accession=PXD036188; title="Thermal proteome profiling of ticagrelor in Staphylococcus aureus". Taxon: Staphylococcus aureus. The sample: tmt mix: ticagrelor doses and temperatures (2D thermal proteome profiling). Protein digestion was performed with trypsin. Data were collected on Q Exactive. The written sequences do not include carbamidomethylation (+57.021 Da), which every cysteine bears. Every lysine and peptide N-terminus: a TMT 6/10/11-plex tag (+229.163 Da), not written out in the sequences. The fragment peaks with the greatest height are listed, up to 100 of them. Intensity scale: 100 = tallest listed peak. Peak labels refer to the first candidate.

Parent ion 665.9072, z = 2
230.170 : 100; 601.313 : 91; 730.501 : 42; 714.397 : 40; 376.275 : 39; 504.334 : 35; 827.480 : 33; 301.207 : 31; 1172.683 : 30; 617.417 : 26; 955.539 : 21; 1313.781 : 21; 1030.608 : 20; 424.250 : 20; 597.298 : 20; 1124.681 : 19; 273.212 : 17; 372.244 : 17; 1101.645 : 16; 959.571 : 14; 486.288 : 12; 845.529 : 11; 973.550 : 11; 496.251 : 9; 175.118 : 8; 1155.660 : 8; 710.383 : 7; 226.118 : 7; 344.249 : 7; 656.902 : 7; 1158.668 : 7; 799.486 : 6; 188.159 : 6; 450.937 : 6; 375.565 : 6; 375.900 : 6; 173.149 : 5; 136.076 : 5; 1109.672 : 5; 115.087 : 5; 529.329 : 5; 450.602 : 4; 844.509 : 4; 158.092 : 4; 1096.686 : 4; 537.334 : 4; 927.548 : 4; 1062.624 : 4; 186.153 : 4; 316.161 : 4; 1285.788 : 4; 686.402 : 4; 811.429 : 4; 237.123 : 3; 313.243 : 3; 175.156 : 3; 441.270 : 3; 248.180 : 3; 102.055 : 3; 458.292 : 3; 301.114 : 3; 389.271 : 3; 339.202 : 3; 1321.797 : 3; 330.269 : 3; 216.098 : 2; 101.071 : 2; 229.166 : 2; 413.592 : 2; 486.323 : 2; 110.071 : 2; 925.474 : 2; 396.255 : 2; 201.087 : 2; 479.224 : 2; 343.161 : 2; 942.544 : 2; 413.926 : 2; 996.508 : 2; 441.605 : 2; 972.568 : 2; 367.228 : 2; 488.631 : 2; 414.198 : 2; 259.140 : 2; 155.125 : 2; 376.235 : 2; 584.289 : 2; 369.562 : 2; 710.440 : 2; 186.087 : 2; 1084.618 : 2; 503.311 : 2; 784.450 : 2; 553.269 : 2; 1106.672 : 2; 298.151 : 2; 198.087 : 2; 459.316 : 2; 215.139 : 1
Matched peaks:
376.275	y1 +K
504.334	y2 +Q
617.417	y3 +L
730.501	y4 +L
845.529	y5 +D
959.571	y6 +N
1030.608	y7 +A
301.207	b1 +A
372.244	b2 +A
486.288	b3 +N
601.313	b4 +D
714.397	b5 +L
827.480	b6 +L
955.539	b7 +Q
486.323	y2-H2O
942.544	y6-NH3
584.289	b4-NH3
273.212	a1
344.249	a2
458.292	a3
686.402	a5
799.486	a6
927.548	a7
656.902	parent-H2O++
158.092	int AN-CO
186.087	int AN
301.114	int AND
343.161	int NDL
414.198	int ANDL
101.071	imm(Q)
230.170	intact tag
Likeliest peptide: AANDLLQK, probability 99%
Mods: only the fixed ones
Calculated monoisotopic mass: 1329.8022 Da
Precursor mass error: -1.8 ppm
Share of listed intensity explained: 63%
Bonds covered: 7 of 7
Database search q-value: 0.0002
Residues the ladder does not order: none